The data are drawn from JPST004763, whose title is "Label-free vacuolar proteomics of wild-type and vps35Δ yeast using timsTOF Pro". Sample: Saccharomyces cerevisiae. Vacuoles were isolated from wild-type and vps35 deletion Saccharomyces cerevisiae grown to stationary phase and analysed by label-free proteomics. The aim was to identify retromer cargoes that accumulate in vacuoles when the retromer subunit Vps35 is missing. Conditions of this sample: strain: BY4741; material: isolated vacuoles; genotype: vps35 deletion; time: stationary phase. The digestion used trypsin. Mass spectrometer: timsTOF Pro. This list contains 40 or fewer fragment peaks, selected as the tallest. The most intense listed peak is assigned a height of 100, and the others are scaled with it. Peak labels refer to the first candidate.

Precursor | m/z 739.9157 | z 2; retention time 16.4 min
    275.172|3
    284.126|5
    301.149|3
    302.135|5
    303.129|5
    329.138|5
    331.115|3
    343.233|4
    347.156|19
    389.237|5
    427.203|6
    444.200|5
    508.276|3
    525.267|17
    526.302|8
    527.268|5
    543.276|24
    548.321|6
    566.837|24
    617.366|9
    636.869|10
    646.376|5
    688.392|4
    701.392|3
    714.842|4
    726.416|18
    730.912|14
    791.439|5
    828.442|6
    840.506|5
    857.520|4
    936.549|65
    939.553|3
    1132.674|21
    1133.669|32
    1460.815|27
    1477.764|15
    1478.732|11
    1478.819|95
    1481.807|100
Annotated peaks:
mz,ion
347.16,b4+
389.24,y3+
444.20,b5+
525.27,b6-H2O+
526.30,y4+
543.28,b6+
548.32,int(PLSLH)
566.84,y10++
617.37,y11++
636.87,y12-H2O++
726.42,y6+
730.91,parent-H2O++
936.55,y8+
1132.67,y10+
1478.82,parent+
Likeliest peptide: STGTPVPLSLHIEK - 99%
Modifications: none | Explained intensity: 55% | Cleavages seen: 7 of 13 | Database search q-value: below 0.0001 | Species: Saccharomyces cerevisiae | Precursor neutral mass: 1477.817 Da | Order not shown by the fragments: S1-G3, P7-L8, S9-L10, I12-K14